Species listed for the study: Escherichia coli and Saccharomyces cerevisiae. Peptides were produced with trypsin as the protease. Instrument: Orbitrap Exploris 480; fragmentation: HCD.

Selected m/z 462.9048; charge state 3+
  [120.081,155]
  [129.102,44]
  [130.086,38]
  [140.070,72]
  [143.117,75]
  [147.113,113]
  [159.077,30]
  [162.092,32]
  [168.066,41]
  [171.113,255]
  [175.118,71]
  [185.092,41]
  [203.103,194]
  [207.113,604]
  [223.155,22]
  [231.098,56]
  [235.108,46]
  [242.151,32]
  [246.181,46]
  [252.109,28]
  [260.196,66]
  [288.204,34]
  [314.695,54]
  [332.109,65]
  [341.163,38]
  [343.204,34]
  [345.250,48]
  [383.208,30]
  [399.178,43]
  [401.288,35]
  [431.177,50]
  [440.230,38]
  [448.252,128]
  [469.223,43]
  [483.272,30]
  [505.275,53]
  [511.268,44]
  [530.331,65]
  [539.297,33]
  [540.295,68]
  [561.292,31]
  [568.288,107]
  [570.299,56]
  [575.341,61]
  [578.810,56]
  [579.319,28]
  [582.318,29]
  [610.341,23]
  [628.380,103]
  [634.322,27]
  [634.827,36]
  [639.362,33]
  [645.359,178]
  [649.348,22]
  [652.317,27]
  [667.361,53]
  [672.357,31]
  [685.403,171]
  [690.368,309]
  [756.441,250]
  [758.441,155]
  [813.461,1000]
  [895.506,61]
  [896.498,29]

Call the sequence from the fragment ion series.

The precursor at m/z 462.9048 with charge 3+ has a neutral mass of 1385.693 Da.

y-ion ladder, read starting at the C-terminus, from H2O plus a proton (19.018):
y1 175.118: +156.100 = R
y2 288.204: +113.086 = L/I
y3 401.288: +113.084 = L/I
y4 530.331: +129.043 = E
y5 645.359: +115.028 = D
y6 758.441: +113.082 = L/I
y7 895.506: +137.065 = H
Step from the final y ion to the whole peptide (MH+): 491.19 = a stretch that the mass alone does not identify

The steps fix [gap 491.19]HLDELLR, where a mass stands for residues that they leave open. Each L may be isoleucine.

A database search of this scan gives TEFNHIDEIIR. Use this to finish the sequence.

491.19: TEFN, 491.202 by calculation
The whole peptide comes to 1385.694 Da, against 1385.693 measured.

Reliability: high
Explained peaks: 203.10 (a2); 645.36 (y5); 120.08 (F immonium); 758.44 (y6); 448.25 (y7²⁺); 175.12 (y1); 530.33 (y4); 895.51 (y7); 570.30 (y9-NH3²⁺); 231.10 (b2); 578.81 (y9²⁺); 505.28 (y8²⁺); 399.18 (FNH internal); 634.83 (y10-H2O²⁺ iso1); 401.29 (y3); 288.20 (y2); 634.32 (y10-H2O²⁺)